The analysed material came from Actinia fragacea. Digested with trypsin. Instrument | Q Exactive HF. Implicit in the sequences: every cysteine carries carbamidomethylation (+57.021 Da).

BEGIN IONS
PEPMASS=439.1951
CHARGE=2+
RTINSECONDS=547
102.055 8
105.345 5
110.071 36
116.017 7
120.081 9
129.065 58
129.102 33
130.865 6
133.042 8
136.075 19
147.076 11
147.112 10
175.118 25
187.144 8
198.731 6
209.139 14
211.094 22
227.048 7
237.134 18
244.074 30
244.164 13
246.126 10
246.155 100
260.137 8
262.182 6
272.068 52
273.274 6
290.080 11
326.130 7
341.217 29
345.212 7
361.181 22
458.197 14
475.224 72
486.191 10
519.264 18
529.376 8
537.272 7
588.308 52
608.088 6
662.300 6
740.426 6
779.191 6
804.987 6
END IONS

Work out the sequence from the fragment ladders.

The precursor at m/z 439.1951 with charge 2+ has a neutral mass of 876.376 Da.

The y ladder begins at 19.018 (water plus a proton) and is read from the C-terminus:
y1 175.118: +156.100 = R
y2 246.155: +71.037 = A
y3 361.181: +115.026 = D
y4 475.224: +114.043 = N
y5 588.308: +113.084 = L/I
Taking the last y ion from MH+ leaves 289.07 = a gap, perhaps C(+57.02) + E

Reading, N- to C-terminus: [289.07 Da]LNDAR (unresolved stretches are given as masses). Mass does not tell L from I, so L stands for either.

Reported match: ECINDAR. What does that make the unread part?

289.07: EC(+57.02), 289.073 by calculation
The whole peptide comes to 876.376 Da, against 876.376 measured.

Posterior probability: 99%
Fragment ions:
102.06 a1
133.04 imm(C(cam))
175.12 y1
246.16 y2
272.07 b2-H2O
290.08 b2
361.18 y3
458.20 y4-NH3
475.22 y4
588.31 y5